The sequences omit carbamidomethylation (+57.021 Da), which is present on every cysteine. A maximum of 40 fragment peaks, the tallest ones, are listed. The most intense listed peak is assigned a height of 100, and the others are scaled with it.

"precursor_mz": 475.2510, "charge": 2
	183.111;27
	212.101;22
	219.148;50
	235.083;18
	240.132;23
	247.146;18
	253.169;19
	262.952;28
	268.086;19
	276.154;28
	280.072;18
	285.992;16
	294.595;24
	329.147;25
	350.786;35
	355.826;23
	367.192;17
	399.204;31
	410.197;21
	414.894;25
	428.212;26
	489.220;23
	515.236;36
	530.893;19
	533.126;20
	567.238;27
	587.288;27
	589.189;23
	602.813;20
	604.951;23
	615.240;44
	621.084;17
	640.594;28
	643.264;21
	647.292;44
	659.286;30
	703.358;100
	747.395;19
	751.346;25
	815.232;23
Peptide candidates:
1. FVAQEVEK: 75%
Measured neutral mass: 948.487 Da
What each peak is: 219.148 -> a2, 247.146 -> b2, 276.154 -> y2, 703.358 -> y6

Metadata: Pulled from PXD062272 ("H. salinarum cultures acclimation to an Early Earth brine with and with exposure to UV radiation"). The sample was obtained from Halobacterium salinarum NRC-1. Sample conditions: strain: NRC-1; material: cell envelope extract; extract: cell envelope proteins, tryptic digest. Proteins were cut into peptides with trypsin. Instrument | maXis.